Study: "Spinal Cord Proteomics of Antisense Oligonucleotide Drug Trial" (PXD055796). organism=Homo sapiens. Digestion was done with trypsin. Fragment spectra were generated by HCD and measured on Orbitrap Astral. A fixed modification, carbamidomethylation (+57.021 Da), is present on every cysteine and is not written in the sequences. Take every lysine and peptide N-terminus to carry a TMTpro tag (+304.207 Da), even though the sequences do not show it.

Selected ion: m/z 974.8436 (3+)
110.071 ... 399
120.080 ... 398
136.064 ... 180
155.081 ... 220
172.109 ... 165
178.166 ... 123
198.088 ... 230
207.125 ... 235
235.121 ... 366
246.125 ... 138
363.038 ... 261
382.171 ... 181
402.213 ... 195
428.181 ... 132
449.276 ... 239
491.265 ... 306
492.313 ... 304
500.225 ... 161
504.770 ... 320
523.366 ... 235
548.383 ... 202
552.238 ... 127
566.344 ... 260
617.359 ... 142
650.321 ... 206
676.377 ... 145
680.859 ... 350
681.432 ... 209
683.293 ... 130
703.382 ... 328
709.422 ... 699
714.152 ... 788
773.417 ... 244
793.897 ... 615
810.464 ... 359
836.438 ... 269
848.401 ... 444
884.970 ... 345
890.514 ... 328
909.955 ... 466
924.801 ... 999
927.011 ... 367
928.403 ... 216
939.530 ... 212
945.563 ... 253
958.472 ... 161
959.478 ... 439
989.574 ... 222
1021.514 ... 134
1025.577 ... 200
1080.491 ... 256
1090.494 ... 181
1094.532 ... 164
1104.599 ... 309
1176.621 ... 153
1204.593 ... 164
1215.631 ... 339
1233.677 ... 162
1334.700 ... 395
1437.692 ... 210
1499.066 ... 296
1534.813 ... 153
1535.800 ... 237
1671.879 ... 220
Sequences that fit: {"SGLFTNTEPHSITEDVTISAVMLR": "99%"}
Elemental formula: C121[13C]7H209N31[15N]2O42S; Precursor error: -1.3 ppm; Bond coverage: 12 of 23; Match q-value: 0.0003; Source protein: Nuclear pore complex protein Nup107 (NUP107, P57740); Protein's organism: Homo sapiens; Order not shown by the fragments: S1-G2, L3-F4, N6-T7, S11-I12, T13-E14, T17-I18, S19-R24
Assigned peaks:
m/z 110.071: immonium H
m/z 120.080: immonium F
m/z 402.213: y3-17
m/z 449.276: b2
m/z 676.377: y6
m/z 709.422: b4
m/z 810.464: b5
m/z 836.438: y15(2+)
m/z 884.970: y16(2+)
m/z 890.514: y8
m/z 909.955: b14(2+)
m/z 958.472: b15-18(2+)
m/z 989.574: y9
m/z 1025.577: b7
m/z 1104.599: y10
m/z 1215.631: y11-18
m/z 1334.700: y12
m/z 1534.813: y14
m/z 1671.879: y15